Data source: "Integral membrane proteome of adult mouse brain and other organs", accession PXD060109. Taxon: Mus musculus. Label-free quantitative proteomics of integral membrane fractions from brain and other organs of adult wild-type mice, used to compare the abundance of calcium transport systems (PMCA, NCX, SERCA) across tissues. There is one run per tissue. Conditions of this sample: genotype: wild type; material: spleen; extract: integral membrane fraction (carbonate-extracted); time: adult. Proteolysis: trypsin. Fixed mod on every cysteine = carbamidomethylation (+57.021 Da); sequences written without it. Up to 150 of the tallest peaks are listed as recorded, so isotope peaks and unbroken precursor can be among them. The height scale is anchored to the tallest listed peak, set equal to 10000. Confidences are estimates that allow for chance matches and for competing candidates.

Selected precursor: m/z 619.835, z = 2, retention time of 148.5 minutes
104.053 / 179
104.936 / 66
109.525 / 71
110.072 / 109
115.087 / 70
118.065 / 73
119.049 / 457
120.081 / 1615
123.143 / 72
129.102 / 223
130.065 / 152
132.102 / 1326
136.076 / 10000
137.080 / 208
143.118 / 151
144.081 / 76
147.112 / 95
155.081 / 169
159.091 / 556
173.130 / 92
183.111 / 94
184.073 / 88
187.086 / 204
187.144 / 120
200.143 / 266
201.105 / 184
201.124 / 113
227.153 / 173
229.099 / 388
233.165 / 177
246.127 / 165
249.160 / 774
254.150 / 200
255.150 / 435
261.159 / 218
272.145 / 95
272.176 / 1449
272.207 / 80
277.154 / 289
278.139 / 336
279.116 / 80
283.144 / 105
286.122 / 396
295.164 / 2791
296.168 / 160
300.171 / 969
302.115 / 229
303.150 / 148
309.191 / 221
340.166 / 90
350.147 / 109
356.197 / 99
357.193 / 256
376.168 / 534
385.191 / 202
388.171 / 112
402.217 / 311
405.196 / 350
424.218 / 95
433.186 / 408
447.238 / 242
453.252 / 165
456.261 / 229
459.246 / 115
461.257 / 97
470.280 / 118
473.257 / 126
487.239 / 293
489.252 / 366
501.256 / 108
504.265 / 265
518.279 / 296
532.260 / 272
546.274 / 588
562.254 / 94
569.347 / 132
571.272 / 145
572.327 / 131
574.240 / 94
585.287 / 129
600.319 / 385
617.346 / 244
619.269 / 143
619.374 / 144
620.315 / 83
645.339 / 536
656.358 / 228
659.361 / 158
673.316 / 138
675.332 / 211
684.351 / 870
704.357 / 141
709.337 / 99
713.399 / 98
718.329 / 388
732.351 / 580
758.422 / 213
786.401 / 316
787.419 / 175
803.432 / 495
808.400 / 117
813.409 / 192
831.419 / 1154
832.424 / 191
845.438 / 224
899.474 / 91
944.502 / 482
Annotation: 104.05 (imm(M)) | 120.08 (imm(F)) | 132.10 (y1) | 136.08 (imm(Y)) | 137.08 (imm(Y) isotope) | 155.08 (int(GP)) | 159.09 (imm(W)) | 201.11 (int(PM-CO)) | 229.10 (int(PM)) | 233.17 (int(FL-CO)) | 254.15 (int(VGP)) | 261.16 (int(FL)) | 272.18 (a2) | 277.15 (y2-H2O) | 279.12 (int(MF)) | 286.12 (int(GPM)) | 295.16 (y2) | 296.17 (y2 isotope) | 300.17 (b2) | 376.17 (int(PMF)) | 385.19 (int(VGPM)) | 424.22 (int(FLY)) | 433.19 (int(GPMF)) | 456.26 (b4) | 489.25 (int(PMFL)) | 656.36 (a6) | 684.35 (b6) | 813.41 (b7-H2O) | 831.42 (b7) | 832.42 (b7 isotope) | 944.50 (b8)
Proposed peptide: WIVGPMFLYL (confidence 0.99)
PTMs: none
Calculated mass: 1237.6569 Da
Bond coverage: 6 of 9
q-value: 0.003
Source protein: NADPH oxidase 2 (Cybb, Q61093)
Residues: 272-281
Neutral mass: 1237.655 Da
Order taken from the database: W1-I2, V3-G4, P5-M6